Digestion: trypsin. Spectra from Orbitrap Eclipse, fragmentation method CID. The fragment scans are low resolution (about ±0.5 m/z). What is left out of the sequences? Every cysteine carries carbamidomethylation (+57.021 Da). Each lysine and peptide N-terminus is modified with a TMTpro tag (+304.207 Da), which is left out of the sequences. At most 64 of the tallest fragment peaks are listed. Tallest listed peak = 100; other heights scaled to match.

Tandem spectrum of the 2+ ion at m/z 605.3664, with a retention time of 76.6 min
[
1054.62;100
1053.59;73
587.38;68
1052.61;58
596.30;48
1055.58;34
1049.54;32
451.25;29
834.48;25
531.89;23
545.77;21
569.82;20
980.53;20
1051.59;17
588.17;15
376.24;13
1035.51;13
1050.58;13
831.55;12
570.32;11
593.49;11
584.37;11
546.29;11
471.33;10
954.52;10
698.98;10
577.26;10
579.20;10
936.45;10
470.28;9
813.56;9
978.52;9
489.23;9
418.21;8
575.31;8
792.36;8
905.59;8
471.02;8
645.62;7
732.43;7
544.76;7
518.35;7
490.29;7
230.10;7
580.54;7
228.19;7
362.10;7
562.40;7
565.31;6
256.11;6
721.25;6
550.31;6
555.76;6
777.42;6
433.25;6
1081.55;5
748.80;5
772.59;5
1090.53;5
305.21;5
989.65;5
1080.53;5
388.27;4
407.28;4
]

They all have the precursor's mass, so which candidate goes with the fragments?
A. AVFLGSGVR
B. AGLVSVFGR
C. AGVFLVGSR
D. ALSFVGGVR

B

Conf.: 0.99
Matched peaks: 596.30 precursor-H2O^2+, 834.48 y8, 376.24 b1, 1035.51 b8, 831.55 b6, 546.29 b3, 813.56 b6-H2O, 978.52 b7, 418.21 y8^2+, 732.43 b5, 518.35 a3, 362.10 y3-NH3, 565.31 y5, 777.42 y7, 433.25 b2